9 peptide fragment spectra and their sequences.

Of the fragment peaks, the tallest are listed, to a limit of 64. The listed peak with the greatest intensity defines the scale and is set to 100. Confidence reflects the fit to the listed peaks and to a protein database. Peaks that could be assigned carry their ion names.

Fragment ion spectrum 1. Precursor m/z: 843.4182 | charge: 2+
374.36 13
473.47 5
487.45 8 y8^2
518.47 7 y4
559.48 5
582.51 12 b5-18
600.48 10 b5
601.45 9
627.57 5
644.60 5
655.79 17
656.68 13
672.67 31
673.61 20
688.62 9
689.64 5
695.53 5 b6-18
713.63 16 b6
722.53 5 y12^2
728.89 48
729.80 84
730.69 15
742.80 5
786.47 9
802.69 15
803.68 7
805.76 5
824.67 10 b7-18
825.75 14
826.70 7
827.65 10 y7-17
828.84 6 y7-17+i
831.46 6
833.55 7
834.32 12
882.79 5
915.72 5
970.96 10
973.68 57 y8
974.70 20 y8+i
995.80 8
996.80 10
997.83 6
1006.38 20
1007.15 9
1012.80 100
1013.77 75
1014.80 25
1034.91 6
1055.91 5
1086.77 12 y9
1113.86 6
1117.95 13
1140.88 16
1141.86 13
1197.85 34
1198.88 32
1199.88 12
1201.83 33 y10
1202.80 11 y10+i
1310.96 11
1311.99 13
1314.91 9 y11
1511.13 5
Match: EIEIDIEPNDTIER
Estimated probability: 90%
Formula: C71H116N18O29
Bonds covered: 6 of 13
Order not fixed by the main ion series: E1-I2, E7-D10, T11-R14

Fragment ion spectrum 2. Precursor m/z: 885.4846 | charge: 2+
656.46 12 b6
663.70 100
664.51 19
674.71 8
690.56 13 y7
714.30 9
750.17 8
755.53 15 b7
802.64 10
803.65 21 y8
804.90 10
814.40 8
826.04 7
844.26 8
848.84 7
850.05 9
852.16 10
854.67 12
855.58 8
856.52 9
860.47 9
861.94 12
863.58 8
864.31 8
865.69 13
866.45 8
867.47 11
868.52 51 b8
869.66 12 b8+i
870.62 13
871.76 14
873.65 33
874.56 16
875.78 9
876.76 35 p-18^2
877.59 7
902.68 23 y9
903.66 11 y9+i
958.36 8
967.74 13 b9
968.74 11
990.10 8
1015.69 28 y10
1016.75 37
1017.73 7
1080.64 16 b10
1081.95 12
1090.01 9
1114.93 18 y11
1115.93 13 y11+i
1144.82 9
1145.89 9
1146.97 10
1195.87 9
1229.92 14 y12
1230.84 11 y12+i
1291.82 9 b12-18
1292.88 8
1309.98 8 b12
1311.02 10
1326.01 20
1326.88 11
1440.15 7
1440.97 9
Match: KDSPLDVIVINDTGGVK
Estimated probability: 99%
Formula: C77H132N20O27
Bonds covered: 7 of 16
Order not fixed by the main ion series: K1-L5, N11-D12, T13-K17

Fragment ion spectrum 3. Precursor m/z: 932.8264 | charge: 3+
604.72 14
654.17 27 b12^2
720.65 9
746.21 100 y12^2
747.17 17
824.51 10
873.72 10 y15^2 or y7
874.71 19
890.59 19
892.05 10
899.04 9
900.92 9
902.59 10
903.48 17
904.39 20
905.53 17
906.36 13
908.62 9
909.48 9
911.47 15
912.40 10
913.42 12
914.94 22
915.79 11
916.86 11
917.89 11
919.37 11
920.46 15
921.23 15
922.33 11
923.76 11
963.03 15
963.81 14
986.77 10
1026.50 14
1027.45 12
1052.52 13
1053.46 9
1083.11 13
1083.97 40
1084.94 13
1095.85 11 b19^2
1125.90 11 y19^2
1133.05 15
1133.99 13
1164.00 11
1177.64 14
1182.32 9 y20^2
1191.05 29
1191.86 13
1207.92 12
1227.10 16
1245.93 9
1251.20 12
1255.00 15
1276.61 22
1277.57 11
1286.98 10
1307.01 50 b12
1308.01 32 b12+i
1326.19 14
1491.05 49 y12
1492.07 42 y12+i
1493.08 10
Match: KPAHLFLDEVGVPYDELEHYVVVK
Estimated probability: 99%
Formula: C132H198N30O37
Bonds covered: 4 of 23
Order not fixed by the main ion series: K1-H4, F6-V12, P13-H19, Y20-K24

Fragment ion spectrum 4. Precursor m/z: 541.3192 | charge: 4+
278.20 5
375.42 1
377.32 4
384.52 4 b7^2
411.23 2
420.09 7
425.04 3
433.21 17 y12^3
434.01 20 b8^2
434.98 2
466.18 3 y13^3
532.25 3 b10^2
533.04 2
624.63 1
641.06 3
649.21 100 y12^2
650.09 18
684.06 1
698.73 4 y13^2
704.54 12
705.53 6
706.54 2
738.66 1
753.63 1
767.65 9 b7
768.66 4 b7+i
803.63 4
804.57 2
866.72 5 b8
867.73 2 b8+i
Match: IEKPVSLVPVRPNISDSALK
Estimated probability: 90%
Formula: C97H168N26O29
Bonds covered: 3 of 19
Order not fixed by the main ion series: I1-L7, P9-V10, R11-K20

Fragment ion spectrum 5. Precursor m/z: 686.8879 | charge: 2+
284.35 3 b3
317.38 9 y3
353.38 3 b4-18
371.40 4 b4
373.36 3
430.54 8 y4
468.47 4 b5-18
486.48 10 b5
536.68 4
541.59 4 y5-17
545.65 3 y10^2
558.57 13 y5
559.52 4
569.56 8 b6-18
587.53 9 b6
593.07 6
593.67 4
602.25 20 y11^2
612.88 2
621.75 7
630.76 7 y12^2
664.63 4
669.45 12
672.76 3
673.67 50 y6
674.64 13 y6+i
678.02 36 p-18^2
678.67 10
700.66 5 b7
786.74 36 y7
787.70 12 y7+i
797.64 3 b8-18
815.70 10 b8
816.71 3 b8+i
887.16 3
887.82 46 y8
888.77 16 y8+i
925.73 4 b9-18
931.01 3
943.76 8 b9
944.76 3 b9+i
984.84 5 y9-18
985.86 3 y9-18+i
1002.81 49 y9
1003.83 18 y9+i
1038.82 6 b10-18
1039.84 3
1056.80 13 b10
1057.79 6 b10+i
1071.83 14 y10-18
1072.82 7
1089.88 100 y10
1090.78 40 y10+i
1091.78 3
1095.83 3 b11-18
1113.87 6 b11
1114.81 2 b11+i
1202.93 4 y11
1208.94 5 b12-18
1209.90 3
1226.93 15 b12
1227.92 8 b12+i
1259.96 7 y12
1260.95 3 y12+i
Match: LGISDTLDQLGIK
Estimated probability: 99%
Formula: C60H105N15O21
Bonds covered: 12 of 12
Order not fixed by the main ion series: none

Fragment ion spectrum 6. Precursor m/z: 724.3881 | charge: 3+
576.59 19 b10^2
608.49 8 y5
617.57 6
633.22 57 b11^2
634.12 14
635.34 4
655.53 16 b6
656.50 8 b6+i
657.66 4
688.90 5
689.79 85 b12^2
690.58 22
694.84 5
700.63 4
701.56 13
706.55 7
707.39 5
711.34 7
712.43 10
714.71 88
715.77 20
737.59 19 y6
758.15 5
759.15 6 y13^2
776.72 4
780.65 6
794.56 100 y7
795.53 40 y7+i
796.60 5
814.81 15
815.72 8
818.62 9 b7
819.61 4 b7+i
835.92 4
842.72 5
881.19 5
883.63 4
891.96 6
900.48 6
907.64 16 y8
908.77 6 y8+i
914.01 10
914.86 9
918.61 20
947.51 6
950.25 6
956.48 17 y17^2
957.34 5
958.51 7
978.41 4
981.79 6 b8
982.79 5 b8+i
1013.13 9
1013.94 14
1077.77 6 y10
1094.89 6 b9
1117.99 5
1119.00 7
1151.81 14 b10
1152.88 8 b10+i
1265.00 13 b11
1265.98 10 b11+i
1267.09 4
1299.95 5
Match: M(ox)IPALIYYLGLLGEDFQAK
Estimated probability: 99%
Formula: C103H159N21O28S
Bonds covered: 10 of 18
Order not fixed by the main ion series: M1-I2, P3-I6, D15-K19

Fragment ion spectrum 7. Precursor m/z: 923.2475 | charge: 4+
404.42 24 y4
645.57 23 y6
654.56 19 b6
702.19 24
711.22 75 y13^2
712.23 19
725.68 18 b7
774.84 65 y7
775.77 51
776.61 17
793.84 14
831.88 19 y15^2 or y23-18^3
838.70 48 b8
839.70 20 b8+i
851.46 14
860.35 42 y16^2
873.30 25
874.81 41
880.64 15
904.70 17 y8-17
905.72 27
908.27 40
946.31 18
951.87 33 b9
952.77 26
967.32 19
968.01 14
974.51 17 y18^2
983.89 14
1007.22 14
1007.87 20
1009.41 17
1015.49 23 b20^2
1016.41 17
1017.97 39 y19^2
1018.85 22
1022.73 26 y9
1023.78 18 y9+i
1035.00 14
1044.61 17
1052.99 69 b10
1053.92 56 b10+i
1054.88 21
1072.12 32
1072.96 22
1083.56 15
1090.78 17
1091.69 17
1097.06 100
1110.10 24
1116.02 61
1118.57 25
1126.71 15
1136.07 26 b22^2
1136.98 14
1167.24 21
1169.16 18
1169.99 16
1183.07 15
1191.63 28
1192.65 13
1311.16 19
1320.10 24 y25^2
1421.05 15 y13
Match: ALLQDIAIITGAEYIASDLGLKPETATFEQLGTAR
Estimated probability: 99%
Formula: C165H269N41O54
Bonds covered: 14 of 34
Order not fixed by the main ion series: A1-I6, G11-A16, D18-L19, L21-K22, P23-A26, T27-F28, Q30-L31, G32-R35

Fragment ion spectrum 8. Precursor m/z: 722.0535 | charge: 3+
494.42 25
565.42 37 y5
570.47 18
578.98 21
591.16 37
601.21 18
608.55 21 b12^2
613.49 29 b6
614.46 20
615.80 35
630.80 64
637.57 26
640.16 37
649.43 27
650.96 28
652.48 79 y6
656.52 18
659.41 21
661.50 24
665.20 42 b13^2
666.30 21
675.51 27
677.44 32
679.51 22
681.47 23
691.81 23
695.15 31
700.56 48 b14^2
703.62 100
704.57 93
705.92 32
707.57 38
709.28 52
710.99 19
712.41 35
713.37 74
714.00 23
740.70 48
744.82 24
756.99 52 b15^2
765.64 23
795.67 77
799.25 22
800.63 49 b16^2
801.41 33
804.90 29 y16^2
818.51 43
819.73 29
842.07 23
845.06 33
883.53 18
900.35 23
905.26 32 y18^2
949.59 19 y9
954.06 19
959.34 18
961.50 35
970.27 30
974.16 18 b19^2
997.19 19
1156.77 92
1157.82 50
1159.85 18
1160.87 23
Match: ILESLGEVSSSLIALSEAM(ox)AK
Estimated probability: 90%
Formula: C93H162N22O34S
Bonds covered: 9 of 20
Order not fixed by the main ion series: I1-E3, S4-L5, E7-L12, E17-M19, A20-K21

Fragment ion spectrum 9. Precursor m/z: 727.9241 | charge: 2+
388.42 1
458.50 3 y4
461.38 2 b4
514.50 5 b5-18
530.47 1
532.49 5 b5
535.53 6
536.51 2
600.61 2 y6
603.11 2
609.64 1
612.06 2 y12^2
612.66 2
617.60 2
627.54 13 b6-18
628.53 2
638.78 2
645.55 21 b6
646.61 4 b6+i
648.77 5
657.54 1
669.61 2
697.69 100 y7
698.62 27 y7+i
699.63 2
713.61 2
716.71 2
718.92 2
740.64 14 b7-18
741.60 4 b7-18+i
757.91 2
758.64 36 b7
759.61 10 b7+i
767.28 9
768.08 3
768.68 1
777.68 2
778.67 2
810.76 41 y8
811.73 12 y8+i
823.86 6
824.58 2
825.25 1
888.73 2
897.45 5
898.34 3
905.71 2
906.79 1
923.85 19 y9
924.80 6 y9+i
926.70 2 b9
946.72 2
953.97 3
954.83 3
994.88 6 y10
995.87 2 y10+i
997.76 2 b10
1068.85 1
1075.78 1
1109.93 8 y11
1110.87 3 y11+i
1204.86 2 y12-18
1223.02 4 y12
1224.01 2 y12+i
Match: TMLDALLPAAAVLR
Estimated probability: 99%
Formula: C65H115N17O18S
Bonds covered: 9 of 13
Order not fixed by the main ion series: T1-M2, A11-R14

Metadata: The sample material stems from Selaginella moellendorffii. Proteolysis: trypsin. The instrument used was Orbitrap Fusion Lumos. Fragment tolerance: 0.5 m/z.